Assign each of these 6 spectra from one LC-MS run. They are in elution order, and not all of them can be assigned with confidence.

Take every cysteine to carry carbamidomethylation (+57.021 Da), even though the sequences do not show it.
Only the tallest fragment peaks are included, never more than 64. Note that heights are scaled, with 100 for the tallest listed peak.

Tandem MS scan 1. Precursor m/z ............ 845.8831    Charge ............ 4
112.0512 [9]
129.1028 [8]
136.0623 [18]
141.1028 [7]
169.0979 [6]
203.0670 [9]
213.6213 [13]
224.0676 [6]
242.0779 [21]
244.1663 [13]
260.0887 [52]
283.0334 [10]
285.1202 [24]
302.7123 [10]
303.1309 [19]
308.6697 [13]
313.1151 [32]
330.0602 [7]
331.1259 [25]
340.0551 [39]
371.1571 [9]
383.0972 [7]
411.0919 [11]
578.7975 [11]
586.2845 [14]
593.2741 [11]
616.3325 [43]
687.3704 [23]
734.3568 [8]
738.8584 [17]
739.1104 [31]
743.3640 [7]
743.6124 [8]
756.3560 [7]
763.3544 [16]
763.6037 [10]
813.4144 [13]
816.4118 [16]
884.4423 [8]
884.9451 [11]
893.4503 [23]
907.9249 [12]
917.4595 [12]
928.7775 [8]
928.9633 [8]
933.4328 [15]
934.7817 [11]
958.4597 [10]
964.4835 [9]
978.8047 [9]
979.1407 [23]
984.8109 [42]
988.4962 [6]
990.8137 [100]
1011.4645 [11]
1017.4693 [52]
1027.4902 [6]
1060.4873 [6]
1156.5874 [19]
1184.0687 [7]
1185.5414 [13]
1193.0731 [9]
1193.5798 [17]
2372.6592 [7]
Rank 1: SDGAPAS(ph)DSKPGSSEAAPSSKETPAATEAPSSTPK 25%; else SDGAPASDSKPGS(ph)SEAAPSSKETPAATEAPSSTPK 20%; else SDGAPASDS(ph)KPGSSEAAPSSKETPAATEAPSSTPK 20%; else SDGAPASDSKPGSS(ph)EAAPSSKETPAATEAPSSTPK 15%
The fragments leave the site open.
Marked peaks (first sequence): 129.1028 (y1-H2O); 141.1028 (int AP-CO); 169.0979 (int AP); 203.0670 (b2); 242.0779 (b3-H2O); 244.1663 (y2); 260.0887 (b3); 283.0334 (int S(ph)D); 303.1309 (a4); 308.6697 (y6²⁺); 313.1151 (b4-H2O); 331.1259 (b4); 578.7975 (y12²⁺); 616.3325 (y6); 687.3704 (y7); 816.4118 (y8); 884.4423 (y18-H2O²⁺); 884.9451 (y18-H2O²⁺ M+1); 893.4503 (y18²⁺); 917.4595 (y9); 928.9633 (y19²⁺); 964.4835 (y20²⁺); 988.4962 (y10); 1017.4693 (y31³⁺); 1156.5874 (y12); 1184.0687 (y25-H2O²⁺); 1193.0731 (y25²⁺); 1193.5798 (y25²⁺ M+1)

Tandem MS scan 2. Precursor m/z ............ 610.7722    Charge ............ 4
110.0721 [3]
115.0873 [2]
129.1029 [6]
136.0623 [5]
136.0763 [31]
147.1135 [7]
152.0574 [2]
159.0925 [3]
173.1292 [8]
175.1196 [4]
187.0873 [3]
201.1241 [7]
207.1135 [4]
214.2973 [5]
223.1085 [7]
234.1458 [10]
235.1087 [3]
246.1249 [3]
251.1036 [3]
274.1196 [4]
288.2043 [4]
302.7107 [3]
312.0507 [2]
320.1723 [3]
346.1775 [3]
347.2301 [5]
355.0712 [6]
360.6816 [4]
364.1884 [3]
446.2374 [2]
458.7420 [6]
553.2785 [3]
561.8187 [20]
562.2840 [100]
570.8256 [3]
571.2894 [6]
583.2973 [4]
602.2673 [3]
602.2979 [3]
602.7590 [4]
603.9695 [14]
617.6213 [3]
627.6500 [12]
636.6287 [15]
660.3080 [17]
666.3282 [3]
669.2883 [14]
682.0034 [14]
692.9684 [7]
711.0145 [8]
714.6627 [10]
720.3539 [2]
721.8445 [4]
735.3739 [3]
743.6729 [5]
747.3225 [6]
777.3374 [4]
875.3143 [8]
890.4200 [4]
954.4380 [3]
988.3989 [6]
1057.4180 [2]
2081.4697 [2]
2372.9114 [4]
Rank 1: LSYAGGRPPS(ph)YAGS(ph)PVHHAAER 55%; else LSYAGGRPPSY(ph)AGS(ph)PVHHAAER 30%; else LSYAGGRPPS(ph)Y(ph)AGSPVHHAAER 5%
The fragments leave the site open.
Protein match: SRC kinase signaling inhibitor 1 (SRCIN1, Q9C0H9)
Marked peaks (first sequence): 110.0721 (imm H); 136.0763 (imm Y); 173.1292 (a2); 175.1196 (y1); 201.1241 (b2); 346.1775 (b3-H2O); 360.6816 (y6²⁺); 364.1884 (b3); 446.2374 (y4); 458.7420 (y8²⁺); 583.2973 (y5); 669.2883 (y18³⁺); 692.9684 (y19³⁺); 720.3539 (y6); 747.3225 (y20³⁺); 954.4380 (y18-H3PO4²⁺)

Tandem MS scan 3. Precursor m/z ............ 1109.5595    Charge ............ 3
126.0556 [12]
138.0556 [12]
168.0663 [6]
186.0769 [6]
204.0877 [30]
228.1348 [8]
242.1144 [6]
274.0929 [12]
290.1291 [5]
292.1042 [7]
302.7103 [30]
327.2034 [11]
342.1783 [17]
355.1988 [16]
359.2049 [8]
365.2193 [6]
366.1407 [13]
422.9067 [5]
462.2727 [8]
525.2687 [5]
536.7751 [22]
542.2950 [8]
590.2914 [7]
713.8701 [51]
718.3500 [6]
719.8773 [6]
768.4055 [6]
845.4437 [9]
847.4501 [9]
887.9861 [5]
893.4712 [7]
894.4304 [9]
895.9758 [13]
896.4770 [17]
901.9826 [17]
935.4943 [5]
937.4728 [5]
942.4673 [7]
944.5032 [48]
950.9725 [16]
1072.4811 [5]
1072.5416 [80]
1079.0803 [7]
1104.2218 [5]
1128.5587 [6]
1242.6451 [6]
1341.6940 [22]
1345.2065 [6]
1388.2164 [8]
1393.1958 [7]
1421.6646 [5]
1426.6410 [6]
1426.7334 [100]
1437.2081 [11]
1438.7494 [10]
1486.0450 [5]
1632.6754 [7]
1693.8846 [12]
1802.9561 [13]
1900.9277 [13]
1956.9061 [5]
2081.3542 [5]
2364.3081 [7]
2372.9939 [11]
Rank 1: LNNLSPAPHLAS(ph)GSPPPGLPSGLPSGLQSGSPSR 45%; else LNNLSPAPHLASGS(ph)PPPGLPSGLPSGLQSGSPSR 40%
The fragments leave the site open.
Protein match: SRC kinase signaling inhibitor 1 (SRCIN1, Q9C0H9)
Marked peaks (first sequence): 228.1348 (b2); 242.1144 (int GSP); 342.1783 (b3); 355.1988 (int GLPS); 359.2049 (y3); 365.2193 (int PPGL); 462.2727 (int PPPGL); 525.2687 (b5-NH3); 536.7751 (y11²⁺); 542.2950 (b5); 590.2914 (y6); 713.8701 (y15²⁺); 718.3500 (y7); 719.8773 (b15-H3PO4²⁺); 768.4055 (b16-H3PO4²⁺); 845.4437 (b18-H3PO4²⁺); 847.4501 (y18²⁺); 894.4304 (b18²⁺); 895.9758 (y19²⁺); 896.4770 (y19²⁺ M+1); 901.9826 (b19-H3PO4²⁺); 935.4943 (y20-H2O²⁺); 942.4673 (b19-NH3²⁺); 944.5032 (b9); 950.9725 (b19²⁺); 1072.5416 (y11); 1079.0803 (b23-H3PO4²⁺); 1242.6451 (y13); 1341.6940 (b14-H3PO4); 1393.1958 (y29²⁺); 1421.6646 (b14-H2O); 1426.7334 (y15); 1438.7494 (b15-H3PO4); 1693.8846 (y18); 1802.9561 (b19-H3PO4); 1900.9277 (b19)

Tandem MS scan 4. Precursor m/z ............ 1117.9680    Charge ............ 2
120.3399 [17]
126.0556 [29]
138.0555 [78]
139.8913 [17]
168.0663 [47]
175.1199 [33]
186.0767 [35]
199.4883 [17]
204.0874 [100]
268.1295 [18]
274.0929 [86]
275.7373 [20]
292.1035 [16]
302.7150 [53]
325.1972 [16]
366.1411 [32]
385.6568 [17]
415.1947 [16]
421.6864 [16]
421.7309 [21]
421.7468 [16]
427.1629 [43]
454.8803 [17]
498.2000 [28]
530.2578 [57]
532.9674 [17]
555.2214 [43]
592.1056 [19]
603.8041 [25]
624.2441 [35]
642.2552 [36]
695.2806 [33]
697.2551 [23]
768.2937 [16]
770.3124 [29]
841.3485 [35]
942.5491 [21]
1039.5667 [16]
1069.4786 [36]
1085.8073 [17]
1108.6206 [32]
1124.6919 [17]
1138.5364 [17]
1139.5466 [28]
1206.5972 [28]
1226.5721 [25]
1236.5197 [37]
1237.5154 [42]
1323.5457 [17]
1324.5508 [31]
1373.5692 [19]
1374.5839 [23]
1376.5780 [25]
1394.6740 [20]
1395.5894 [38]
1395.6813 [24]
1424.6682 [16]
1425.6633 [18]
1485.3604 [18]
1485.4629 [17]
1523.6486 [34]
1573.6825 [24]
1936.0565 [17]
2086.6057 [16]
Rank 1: (pyro)-QWEAGSAGAASPEELAS(ph)PEER 99%
Calculated mass: 2233.9165 Da
Protein match: Kelch repeat and BTB domain-containing protein 11 (KBTBD11, O94819)
Marked peaks: 175.1199 (y1); 415.1947 (y3-H2O); 427.1629 (b3); 498.2000 (b4); 530.2578 (y4); 555.2214 (b5); 624.2441 (b6-H2O); 642.2552 (b6); 695.2806 (b7-H2O); 697.2551 (y5); 768.2937 (y6); 770.3124 (b8); 841.3485 (b9); 1138.5364 (y10-H3PO4); 1236.5197 (y10); 1237.5154 (y10 M+1); 1323.5457 (y11); 1376.5780 (y12-H2O); 1424.6682 (y14-H3PO4); 1425.6633 (y14-H3PO4 M+1)

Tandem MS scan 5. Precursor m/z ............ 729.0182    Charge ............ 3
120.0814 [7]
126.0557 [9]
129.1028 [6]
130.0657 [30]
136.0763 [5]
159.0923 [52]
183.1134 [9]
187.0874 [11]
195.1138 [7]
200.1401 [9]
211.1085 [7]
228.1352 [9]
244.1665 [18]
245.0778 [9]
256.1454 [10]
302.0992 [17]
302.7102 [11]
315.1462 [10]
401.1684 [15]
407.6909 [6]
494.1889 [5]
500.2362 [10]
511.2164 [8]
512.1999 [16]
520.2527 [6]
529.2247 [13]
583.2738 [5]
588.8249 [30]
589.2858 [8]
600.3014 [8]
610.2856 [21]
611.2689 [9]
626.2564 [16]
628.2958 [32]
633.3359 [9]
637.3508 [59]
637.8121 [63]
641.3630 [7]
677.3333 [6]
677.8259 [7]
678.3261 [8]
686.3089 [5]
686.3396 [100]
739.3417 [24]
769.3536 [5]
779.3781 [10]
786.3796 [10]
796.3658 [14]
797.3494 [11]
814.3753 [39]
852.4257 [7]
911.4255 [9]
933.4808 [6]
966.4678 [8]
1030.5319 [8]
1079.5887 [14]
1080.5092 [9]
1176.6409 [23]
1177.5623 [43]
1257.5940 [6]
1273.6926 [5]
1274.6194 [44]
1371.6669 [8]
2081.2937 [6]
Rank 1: QVDEGVWPPPNNLLSQS(ph)PK 90%; else QVDEGVWPPPNNLLS(ph)QSPK 10%
The fragments leave the site open.
Calculated mass: 2184.0252 Da
Protein match: SRC kinase signaling inhibitor 1 (SRCIN1, Q9C0H9)
Marked peaks (first sequence): 129.1028 (y1-H2O); 159.0923 (imm W); 195.1138 (int PP); 200.1401 (a2); 211.1085 (b2-NH3); 228.1352 (b2); 244.1665 (y2); 245.0778 (int DE); 302.0992 (int DEG); 401.1684 (int VDEG); 511.2164 (b5-H2O); 512.1999 (b5-NH3); 520.2527 (int PPPNN); 529.2247 (b5); 588.8249 (y11-H3PO4²⁺); 589.2858 (y10²⁺); 600.3014 (a6); 610.2856 (b6-H2O); 611.2689 (b6-NH3); 626.2564 (y5); 628.2958 (b6); 633.3359 (int PPPNNL); 637.3508 (y12-H3PO4²⁺); 637.8121 (y11²⁺); 641.3630 (y6-H3PO4); 677.3333 (y12-H2O²⁺); 677.8259 (y12-NH3²⁺); 678.3261 (y12-NH3²⁺ M+1); 686.3396 (y12²⁺); 739.3417 (y6); 779.3781 (y13²⁺); 786.3796 (a7); 796.3658 (b7-H2O); 797.3494 (b7-NH3); 814.3753 (b7); 852.4257 (y7); 911.4255 (b8); 966.4678 (y8); 1079.5887 (y10-H3PO4); 1080.5092 (y9); 1176.6409 (y11-H3PO4); 1177.5623 (y10); 1257.5940 (y11-NH3); 1273.6926 (y12-H3PO4); 1274.6194 (y11); 1371.6669 (y12)

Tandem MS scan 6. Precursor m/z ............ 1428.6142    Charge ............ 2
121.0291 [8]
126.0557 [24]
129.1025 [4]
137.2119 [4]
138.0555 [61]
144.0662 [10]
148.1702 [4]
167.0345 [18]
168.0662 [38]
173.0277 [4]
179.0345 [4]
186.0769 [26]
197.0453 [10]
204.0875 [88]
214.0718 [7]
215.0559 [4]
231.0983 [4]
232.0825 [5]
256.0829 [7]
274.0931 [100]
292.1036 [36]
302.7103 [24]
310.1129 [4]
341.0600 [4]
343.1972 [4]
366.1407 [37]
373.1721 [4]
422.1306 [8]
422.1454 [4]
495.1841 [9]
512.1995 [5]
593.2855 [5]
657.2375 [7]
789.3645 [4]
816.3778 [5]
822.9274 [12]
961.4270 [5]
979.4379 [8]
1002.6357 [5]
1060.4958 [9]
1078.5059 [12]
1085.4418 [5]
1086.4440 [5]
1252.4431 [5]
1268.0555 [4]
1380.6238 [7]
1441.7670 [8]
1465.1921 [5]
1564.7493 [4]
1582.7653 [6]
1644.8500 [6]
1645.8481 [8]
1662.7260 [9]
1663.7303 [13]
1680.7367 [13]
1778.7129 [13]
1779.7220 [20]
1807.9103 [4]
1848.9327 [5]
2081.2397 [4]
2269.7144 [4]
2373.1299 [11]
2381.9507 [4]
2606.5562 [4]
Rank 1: TEATQGLDYVPSAGTIS(ph)PTSS(ph)LEEDK 60%; else TEATQGLDYVPSAGTIS(ph)PTS(ph)SLEEDK 25%
The fragments leave the site open.
Protein match: Microtubule-associated protein 1A (MAP1A, P78559)
Marked peaks (first sequence): 129.1025 (y1-H2O); 231.0983 (b2); 373.1721 (y3-H2O); 789.3645 (y7-H3PO4); 816.3778 (b8); 961.4270 (b9-H2O); 979.4379 (b9); 1060.4958 (b10-H2O); 1078.5059 (b10); 1085.4418 (y9); 1086.4440 (y9 M+1); 1252.4431 (y10); 1680.7367 (y16-H3PO4); 1778.7129 (y16); 1779.7220 (y16 M+1)

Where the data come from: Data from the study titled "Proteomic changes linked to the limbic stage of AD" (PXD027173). In terms of species, the sample is from Homo sapiens. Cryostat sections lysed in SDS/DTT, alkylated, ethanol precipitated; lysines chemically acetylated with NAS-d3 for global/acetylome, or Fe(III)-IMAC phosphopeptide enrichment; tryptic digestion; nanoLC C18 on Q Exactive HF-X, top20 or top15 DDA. The sample: material: brain tissue, perirhinal cortex; clinical group: Alzheimer's disease (Braak stage III-IV); extract: Fe(III)-IMAC phosphopeptide enrichment. Peptides were generated by digestion with trypsin. Peptide fragmentation: HCD.